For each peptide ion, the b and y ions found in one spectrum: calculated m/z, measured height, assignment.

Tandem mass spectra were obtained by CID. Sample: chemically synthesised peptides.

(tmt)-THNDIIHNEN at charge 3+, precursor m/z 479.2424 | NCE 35
234.642 5 b2^2
291.664 16 b3^2
331.218 1 b1
349.177 56 b4^2
376.146 3 y3
405.719 19 b5^2
462.261 14 b6^2
468.277 100 b2
513.205 3 y4
530.790 20 b7^2
582.320 1 b3
587.812 8 b8^2
626.289 10 y5
652.333 19 b9^2
697.347 2 b4
739.373 6 y6
810.431 1 b5
854.400 3 y7
923.515 4 b6

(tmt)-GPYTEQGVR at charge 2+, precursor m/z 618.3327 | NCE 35
175.119 4 y1
230.137 24 y4^2
287.192 23 b1
331.209 4 y3
384.244 1 b2
459.267 88 y4
475.241 1 y8^2
547.308 24 b3
588.310 17 y5
648.355 23 b4
689.358 9 y6
777.398 100 b5
852.421 3 y7
905.457 25 b6
949.474 43 y8
962.478 36 b7
1061.547 35 b8

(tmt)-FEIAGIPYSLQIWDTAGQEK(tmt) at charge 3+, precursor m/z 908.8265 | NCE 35
376.276 18 y1
377.239 3 b1
505.318 23 y2
506.281 6 b2
582.298 4 y8^2
619.365 3 b3
633.377 11 y3
638.840 4 y9^2
690.398 50 y4
702.870 5 y10^2
747.424 4 b5
759.412 1 y11^2
761.435 16 y5
860.508 100 b6
862.483 17 y6
884.459 2 y13^2
932.986 11 y14^2
957.561 1 b7
977.510 18 y7
1018.041 5 y16^2
1120.624 5 b8
1163.589 16 y8
1207.656 3 b9
1276.673 3 y9
1320.740 5 b10
1404.732 1 y10
1448.799 4 b11
1561.883 7 b12